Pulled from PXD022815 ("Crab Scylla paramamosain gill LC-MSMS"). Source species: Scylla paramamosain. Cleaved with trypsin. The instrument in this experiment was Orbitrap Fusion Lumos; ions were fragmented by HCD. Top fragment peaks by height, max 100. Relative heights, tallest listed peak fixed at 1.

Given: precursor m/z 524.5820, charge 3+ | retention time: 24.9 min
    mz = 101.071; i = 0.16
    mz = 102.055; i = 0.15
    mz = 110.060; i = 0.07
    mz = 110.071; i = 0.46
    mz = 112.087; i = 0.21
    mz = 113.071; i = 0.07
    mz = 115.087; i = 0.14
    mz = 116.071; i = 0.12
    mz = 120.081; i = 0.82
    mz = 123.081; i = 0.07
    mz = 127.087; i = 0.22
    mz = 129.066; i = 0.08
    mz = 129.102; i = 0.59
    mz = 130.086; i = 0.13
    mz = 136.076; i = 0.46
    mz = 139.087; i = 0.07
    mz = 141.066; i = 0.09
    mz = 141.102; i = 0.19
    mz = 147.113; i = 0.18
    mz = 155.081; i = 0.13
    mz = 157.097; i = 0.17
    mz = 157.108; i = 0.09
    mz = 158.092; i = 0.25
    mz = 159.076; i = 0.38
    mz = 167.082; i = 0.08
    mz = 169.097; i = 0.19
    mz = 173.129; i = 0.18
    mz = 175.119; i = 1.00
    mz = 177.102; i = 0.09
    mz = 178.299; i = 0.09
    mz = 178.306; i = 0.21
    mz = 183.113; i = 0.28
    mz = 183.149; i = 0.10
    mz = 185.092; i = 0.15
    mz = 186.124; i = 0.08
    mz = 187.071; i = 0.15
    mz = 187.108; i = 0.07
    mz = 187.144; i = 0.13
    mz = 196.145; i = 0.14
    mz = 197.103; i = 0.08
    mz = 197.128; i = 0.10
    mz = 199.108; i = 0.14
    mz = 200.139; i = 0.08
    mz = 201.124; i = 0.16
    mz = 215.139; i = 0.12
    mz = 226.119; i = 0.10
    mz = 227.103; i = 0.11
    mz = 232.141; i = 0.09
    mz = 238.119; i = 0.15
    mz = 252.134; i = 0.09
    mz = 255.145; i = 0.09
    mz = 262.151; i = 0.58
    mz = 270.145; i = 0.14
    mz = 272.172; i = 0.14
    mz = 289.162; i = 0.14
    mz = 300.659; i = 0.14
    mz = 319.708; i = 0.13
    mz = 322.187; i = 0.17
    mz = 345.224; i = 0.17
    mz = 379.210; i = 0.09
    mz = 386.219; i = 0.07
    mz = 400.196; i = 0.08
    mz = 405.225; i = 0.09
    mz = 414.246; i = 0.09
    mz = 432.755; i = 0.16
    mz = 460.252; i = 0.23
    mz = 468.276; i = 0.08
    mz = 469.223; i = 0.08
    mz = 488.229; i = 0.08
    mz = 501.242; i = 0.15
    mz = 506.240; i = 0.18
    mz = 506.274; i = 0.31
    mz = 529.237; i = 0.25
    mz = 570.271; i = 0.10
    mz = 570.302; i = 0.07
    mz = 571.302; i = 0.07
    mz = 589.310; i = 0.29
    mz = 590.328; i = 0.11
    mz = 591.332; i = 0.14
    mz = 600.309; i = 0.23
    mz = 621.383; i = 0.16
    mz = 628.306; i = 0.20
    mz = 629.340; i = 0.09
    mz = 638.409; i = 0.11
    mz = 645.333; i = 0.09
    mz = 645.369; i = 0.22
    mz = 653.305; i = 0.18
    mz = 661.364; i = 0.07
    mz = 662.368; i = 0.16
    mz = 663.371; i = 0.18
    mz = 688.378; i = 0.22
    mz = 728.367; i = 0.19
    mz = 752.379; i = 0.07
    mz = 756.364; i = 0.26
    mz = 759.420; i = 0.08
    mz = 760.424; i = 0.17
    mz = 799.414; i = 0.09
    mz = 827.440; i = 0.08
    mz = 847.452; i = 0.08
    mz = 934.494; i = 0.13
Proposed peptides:
1) DAGREVQVM(+15.99)TM(+15.99)FR: 99%
Molecular formula: C64H106N20O22S2
Matched intensity: 33%
Bonds covered: 9 of 12
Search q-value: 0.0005
Source protein: Uncharacterized protein (O3P69_014128, A0AAW0SFY0)
Residues: 239-251
Stretches of unproven order: D1-A2, G3-R4, V8-M9
Fragment assignments: 101.071 imm. Q; 102.055 imm. E; 112.087 imm. R-NH3; 120.081 imm. F; 157.108 y1-H2O; 158.092 y1-NH3; 159.076 a2; 175.119 y1; 187.071 b2; 322.187 y2; 400.196 b4; 405.225 y3-CH4SO; 469.223 y3; 501.242 a5; 506.274 y4-CH4SO; 529.237 b5; 570.271 y4; 600.309 a6; 628.306 b6; 653.305 y5-CH4SO; 728.367 a7; 752.379 y6-CH4SO; 756.364 b7